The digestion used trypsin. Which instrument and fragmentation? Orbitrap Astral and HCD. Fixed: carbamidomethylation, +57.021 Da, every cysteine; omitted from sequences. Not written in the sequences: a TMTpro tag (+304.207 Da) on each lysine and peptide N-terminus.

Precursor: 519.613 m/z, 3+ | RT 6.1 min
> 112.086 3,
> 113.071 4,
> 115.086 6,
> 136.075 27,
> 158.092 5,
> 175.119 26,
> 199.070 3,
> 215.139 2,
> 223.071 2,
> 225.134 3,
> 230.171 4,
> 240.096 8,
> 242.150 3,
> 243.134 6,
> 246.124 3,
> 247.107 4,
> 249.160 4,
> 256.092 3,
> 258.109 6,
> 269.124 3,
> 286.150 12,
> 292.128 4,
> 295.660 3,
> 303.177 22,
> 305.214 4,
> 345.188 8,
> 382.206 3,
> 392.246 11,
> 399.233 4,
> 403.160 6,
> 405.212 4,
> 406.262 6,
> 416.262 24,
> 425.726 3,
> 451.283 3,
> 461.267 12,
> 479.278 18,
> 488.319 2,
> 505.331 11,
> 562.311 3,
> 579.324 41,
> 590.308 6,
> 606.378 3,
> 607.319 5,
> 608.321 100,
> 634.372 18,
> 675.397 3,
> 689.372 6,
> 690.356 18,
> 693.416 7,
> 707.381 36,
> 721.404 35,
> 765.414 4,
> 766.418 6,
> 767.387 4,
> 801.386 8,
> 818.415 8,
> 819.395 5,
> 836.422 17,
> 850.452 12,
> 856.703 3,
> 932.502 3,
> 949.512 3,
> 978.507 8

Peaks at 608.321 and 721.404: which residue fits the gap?
The spacing of 113.083 matches leucine or isoleucine (L/I), whose residue mass is 113.084.

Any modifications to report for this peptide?
Nope.

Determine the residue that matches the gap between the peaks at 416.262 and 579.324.
Observed 163.062, residue mass 163.063, matched to tyrosine (Y).

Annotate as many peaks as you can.
y(1)+ at 175.119; y(2)+ at 303.177; y(3)+ at 416.262; y(4)+ at 579.324; y(5)+ at 707.381; y(6)+ at 836.422; y(7)+ at 949.512; b(1)+ at 392.246; b(2)+ at 479.278; b(3)+ at 608.321; b(4)+ at 721.404; b(5)+ at 850.452; b(6)+ at 978.507; y(1)-NH3+ at 158.092; y(2)-NH3+ at 286.150; y(3)-NH3+ at 399.233; y(5)-NH3+ at 690.356; y(6)-H2O+ at 818.415; y(6)-NH3+ at 819.395; b(2)-H2O+ at 461.267; b(3)-H2O+ at 590.308; a(2)+ at 451.283; internal-EL-CO at 215.139; internal-EQ-H2O at 240.096; internal-LQ at 242.150; internal-EL at 243.134; internal-EQ at 258.109; internal-QY at 292.128; internal-QYL at 405.212; imm(R-NH3) at 112.086; imm(Y) at 136.075; intact tag at 305.214

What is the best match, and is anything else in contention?
SSELEQYLQR
P(correct): 99%

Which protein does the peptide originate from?
Switch-associated protein 70 (SWAP70, Q9UH65), residues 409 to 418.

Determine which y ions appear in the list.
y1, y2, y3, y4, y5, y6 and y7.

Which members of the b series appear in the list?
b1, b2, b3, b4, b5 and b6.